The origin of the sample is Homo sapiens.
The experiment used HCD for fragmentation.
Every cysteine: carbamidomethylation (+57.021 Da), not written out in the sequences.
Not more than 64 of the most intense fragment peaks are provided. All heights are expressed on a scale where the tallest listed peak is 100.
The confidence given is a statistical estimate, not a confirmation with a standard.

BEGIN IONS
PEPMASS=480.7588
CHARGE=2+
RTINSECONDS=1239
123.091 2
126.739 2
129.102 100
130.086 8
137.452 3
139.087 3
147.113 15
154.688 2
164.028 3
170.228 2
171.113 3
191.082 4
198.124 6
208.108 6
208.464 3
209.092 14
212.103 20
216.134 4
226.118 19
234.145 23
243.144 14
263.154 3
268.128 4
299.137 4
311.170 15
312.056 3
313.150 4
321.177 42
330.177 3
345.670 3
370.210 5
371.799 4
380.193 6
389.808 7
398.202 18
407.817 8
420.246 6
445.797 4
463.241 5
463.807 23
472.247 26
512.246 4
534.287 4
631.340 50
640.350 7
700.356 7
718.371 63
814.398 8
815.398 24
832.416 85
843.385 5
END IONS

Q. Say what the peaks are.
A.
y1+ +K	147.113
y2+ +S	234.145
y3+ +S	321.177
y4+ +V	420.246
y5+ +N	534.287
y6+ +P	631.340
y7+ +S	718.371
y8+ +N	832.416
b2+ +KN	243.144
b3+ +S	330.177
b8+	814.398
y1-H2O+	129.102
y1-NH3+	130.086
y2-H2O+	216.134
y7-H2O+	700.356
y8-NH3+	815.398
b2-NH3+	226.118
b3-NH3+	313.150
precursor-NH3++	472.247
internal PN	212.103
internal NSP	299.137
internal PNV	311.170
internal SPNV	398.202

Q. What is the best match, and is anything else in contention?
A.
1. KNSPNVSSK [secure, 99%]